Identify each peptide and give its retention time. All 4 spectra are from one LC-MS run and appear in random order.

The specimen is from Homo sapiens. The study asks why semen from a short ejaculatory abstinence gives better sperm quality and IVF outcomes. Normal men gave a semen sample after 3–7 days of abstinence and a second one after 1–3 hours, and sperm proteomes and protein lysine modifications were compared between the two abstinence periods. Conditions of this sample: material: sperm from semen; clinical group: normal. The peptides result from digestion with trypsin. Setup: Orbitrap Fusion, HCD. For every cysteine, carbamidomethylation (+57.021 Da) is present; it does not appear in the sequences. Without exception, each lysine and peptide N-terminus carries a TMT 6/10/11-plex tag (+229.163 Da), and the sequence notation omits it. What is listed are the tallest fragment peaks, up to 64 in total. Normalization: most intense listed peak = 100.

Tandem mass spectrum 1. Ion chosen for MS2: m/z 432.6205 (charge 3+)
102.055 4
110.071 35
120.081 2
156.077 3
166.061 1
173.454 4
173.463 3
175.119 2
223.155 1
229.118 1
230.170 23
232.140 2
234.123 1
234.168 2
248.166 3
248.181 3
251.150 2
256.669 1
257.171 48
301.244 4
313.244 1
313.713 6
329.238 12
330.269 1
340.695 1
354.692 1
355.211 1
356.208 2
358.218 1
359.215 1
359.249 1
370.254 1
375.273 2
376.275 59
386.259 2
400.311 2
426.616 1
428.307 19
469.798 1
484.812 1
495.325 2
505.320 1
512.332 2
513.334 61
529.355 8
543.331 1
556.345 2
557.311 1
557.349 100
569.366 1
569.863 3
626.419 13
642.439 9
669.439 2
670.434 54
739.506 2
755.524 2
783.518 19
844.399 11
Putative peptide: VVELLHK
Probability correct: 0.85
Next best: VVEILHK 0.10
Peak labels for the leading candidate: 376.275 = y1; 513.334 = y2; 257.171 = y2^2+; 626.419 = y3; 313.713 = y3^2+; 739.506 = y4; 370.254 = y4^2+; 329.238 = b1; 428.307 = b2; 557.349 = b3; 670.434 = b4; 783.518 = b5; 359.249 = y1-NH3; 495.325 = y2-H2O; 301.244 = a1; 400.311 = a2; 529.355 = a3; 642.439 = a4; 755.524 = a5; 426.616 = precursor-H2O^3+; 223.155 = int LH-CO; 229.118 = int VE; 251.150 = int LH; 102.055 = immonium E; 110.071 = immonium H; 230.170 = intact tag
tR = 22.5 min

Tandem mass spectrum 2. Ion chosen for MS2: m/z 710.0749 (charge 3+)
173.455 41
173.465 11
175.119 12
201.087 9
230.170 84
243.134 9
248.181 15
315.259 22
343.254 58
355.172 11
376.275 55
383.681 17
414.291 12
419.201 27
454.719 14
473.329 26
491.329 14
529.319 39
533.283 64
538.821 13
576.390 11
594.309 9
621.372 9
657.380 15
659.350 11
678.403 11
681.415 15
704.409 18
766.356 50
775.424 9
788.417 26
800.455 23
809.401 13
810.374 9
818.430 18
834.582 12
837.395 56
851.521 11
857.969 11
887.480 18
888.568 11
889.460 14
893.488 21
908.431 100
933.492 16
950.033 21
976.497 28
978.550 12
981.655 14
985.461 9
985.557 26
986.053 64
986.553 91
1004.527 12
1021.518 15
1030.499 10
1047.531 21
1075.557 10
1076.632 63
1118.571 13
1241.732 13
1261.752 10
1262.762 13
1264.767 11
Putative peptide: LADQMVMEFTKK
Probability correct: 0.99
Next best: nothing close
Peak labels: 376.275 = y1; 834.582 = y3; 981.655 = y4; 491.329 = y4^2+; 1241.732 = y6; 621.372 = y6^2+; 800.455 = y9^2+; 857.969 = y10^2+; 893.488 = y11^2+; 343.254 = b1; 414.291 = b2; 529.319 = b3; 657.380 = b4; 788.417 = b5; 887.480 = b6; 315.259 = a1; 230.170 = intact tag
tR = 31.8 min

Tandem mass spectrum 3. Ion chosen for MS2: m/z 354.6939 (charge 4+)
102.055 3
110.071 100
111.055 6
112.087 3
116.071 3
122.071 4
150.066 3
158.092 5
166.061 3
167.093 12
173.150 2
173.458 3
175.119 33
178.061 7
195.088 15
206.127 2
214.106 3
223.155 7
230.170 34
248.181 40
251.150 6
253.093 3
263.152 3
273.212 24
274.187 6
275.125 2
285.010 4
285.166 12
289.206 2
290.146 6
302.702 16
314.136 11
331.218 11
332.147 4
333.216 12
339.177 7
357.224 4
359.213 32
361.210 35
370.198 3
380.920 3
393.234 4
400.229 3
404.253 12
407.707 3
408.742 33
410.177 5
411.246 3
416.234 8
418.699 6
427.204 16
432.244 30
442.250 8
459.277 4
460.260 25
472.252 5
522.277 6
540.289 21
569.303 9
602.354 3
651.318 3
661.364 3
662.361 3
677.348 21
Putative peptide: MAIGHHIHDR
Probability correct: 0.99
Next best: nothing close
Peak labels: 175.119 = y1; 290.146 = y2; 427.204 = y3; 214.106 = y3^2+; 540.289 = y4; 677.348 = y5; 339.177 = y5^2+; 407.707 = y6^2+; 361.210 = b1; 432.244 = b2; 602.354 = b4; 158.092 = y1-NH3; 410.177 = y3-NH3; 522.277 = y4-H2O; 333.216 = a1; 404.253 = a2; 167.093 = int GH-CO; 195.088 = int GH; 223.155 = int HI-CO; 251.150 = int HI; 253.093 = int HD; 275.125 = int HH; 332.147 = int GHH; 110.071 = immonium H; 112.087 = immonium R-NH3; 230.170 = intact tag
tR = 9.8 min

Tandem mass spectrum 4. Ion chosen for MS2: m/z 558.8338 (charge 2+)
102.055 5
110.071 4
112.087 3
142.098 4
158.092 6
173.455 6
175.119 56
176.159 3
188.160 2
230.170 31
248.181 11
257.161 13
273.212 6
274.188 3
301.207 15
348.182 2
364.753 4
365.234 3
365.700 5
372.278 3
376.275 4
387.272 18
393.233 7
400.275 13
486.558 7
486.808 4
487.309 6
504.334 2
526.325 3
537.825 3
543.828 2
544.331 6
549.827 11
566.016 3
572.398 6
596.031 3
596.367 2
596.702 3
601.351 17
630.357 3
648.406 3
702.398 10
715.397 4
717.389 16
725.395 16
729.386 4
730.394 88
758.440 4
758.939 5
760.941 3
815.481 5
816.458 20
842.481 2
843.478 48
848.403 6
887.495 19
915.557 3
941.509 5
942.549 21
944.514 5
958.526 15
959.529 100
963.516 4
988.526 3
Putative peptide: AVSNEIVR
Probability correct: 0.99
Next best: nothing close
Peak labels: 175.119 = y1; 274.188 = y2; 387.272 = y3; 630.357 = y5; 717.389 = y6; 816.458 = y7; 301.207 = b1; 400.275 = b2; 487.309 = b3; 601.351 = b4; 730.394 = b5; 843.478 = b6; 942.549 = b7; 158.092 = y1-NH3; 257.161 = y2-NH3; 273.212 = a1; 372.278 = a2; 702.398 = a5; 815.481 = a6; 549.827 = precursor-H2O^2+; 102.055 = immonium E; 112.087 = immonium R-NH3; 230.170 = intact tag
tR = 15.9 min